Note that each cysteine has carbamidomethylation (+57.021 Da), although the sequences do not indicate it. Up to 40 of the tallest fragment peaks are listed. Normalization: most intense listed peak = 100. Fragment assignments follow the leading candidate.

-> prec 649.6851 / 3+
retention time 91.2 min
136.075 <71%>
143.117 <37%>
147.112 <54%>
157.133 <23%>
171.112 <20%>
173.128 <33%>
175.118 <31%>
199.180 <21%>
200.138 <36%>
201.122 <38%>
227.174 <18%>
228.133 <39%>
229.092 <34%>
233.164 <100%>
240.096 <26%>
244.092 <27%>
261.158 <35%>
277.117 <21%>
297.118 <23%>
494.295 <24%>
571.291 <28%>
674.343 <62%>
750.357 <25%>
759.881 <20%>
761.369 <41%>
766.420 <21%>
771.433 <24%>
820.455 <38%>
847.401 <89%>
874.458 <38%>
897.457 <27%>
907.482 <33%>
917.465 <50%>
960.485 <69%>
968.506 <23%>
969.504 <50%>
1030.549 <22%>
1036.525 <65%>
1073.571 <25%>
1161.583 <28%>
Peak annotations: y1 147.112 | y7 674.343 | y8 761.369 | y9 874.458 | b6 571.291 | b8 847.401 | b9 960.485 | b10 1073.571 | y2-H2O 200.138 | y2-NH3 201.122
Proposed sequence: RASGQAFELILSPSASNAK
Est. probability: 90%
Formula: C84H139N25O28 | Error: +5.8 ppm | Bonds covered: 7 of 18 | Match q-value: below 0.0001 | Taxon: Sparus aurata | Measured neutral mass: 1946.033 Da | Residues the ladder does not order: R1-A6, F7-E8, P13-A18

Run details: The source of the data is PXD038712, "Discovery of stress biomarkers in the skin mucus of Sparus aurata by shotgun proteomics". Taxonomy: Sparus aurata. Sample details: material: skin mucus; treatment: hypoxia. Protease used: trypsin. Instrument of acquisition: Q Exactive.